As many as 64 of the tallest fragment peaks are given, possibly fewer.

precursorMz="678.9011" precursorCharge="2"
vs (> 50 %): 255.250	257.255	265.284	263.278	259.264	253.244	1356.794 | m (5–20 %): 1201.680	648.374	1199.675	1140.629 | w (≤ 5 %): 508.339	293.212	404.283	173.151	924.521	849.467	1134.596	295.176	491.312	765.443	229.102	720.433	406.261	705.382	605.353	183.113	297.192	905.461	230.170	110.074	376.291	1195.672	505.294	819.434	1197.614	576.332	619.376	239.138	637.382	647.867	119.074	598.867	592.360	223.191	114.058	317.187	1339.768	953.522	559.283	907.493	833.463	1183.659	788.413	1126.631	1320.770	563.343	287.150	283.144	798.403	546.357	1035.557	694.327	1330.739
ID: [TMTpro]-VSTQEGK[TMTpro]
Certainty: 0.90
PTMs: a TMTpro tag on the N-terminus and a TMTpro tag on K7; Error: -2.2 ppm; Protein: Gamma-glutamylcyclotransferase (Ggct, G3HJM5); Location: 112-118; Neutral mass: 1355.788 Da
Marked peaks: 376.29 a_1, 404.28 b_1, 491.31 b_2, 508.34 y_2, 592.36 b_3, 619.38 y_3-18, 637.38 y_3, 720.43 b_4, 765.44 y_4, 849.47 b_5, 953.52 y_6, 1356.79 precursor

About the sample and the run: Sample origin: Cricetulus griseus. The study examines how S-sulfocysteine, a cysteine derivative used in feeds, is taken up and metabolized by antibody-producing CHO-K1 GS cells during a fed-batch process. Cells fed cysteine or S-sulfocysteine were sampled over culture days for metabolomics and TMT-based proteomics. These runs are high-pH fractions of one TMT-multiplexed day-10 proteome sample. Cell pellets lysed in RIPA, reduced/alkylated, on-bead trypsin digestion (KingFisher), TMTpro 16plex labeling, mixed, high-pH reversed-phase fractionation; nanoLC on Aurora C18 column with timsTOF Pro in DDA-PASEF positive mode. Conditions of this sample: run type: fraction series; strain: CHO-K1 GS; material: cells; extract: tryptic peptides, high pH reversed-phase fraction; fraction: fraction 2. Digested with trypsin. Instrument used: timsTOF Pro.